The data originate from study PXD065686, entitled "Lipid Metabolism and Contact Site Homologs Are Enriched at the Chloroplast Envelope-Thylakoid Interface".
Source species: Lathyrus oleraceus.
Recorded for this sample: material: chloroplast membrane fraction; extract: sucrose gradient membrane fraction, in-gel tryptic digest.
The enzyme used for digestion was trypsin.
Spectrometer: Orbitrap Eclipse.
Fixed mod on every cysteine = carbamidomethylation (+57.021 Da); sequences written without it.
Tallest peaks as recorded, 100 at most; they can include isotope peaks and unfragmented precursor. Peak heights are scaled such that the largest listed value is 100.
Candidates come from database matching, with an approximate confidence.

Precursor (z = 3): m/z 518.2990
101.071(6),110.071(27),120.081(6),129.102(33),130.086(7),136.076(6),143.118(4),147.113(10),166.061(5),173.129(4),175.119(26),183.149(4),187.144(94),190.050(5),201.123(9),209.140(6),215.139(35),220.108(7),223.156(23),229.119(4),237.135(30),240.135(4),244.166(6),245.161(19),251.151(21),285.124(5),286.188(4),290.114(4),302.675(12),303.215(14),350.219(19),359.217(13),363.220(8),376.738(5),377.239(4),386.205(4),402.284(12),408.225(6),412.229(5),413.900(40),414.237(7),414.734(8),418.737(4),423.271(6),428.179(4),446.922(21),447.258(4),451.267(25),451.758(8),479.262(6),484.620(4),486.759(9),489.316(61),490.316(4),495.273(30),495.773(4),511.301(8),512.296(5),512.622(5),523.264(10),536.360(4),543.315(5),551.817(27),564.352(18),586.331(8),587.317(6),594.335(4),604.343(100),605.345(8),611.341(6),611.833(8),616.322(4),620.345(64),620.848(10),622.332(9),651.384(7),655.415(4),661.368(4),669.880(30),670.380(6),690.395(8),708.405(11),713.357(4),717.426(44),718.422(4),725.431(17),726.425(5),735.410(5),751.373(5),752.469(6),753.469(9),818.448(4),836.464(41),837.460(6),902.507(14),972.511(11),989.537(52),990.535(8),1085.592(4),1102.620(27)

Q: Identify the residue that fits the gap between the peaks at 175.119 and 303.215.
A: The distance between the peaks is 128.096, which fits the residue mass of lysine (K), 128.095.

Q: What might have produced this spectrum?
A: TLVHISGQLDSVKR
Probability: 0.99

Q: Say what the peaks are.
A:
175.119 y1
303.215 y2
402.284 y3
489.316 y4
245.161 y4²⁺
604.343 y5
302.675 y5²⁺
717.426 y6
359.217 y6²⁺
902.507 y8
451.758 y8²⁺
989.537 y9
495.273 y9²⁺
1102.620 y10
551.817 y10²⁺
620.345 y11²⁺
413.900 y11³⁺
669.880 y12²⁺
446.922 y12³⁺
726.425 y13²⁺
484.620 y13³⁺
215.139 b2
451.267 b4
564.352 b5
651.384 b6
708.405 b7
836.464 b8
418.737 b8²⁺
286.188 y2-NH3
586.331 y5-H2O
587.317 y5-NH3
414.734 y7-NH3²⁺
972.511 y9-NH3
486.759 y9-NH3²⁺
1085.592 y10-NH3
611.341 y11-H2O²⁺
611.833 y11-NH3²⁺
661.368 y12-NH3²⁺
690.395 b7-H2O
818.448 b8-H2O
187.144 a2
423.271 a4
536.360 a5
512.296 precursor-H2O³⁺
512.622 precursor-NH3³⁺
173.129 int(IS-CO)
201.123 int(IS)
209.140 int(VH-CO)
223.156 int(HI-CO)
229.119 int(LD)
237.135 int(VH)
251.151 int(HI)
350.219 int(LVH)
386.205 int(ISGQ)
101.071 immonium Q
110.071 immonium H
414.237 y11³⁺ M+1
447.258 y12³⁺ M+1
490.316 y4 M+1
495.773 y9²⁺ M+1
605.345 y5 M+1
620.848 y11²⁺ M+1
670.380 y12²⁺ M+1
837.460 b8 M+1
990.535 y9 M+1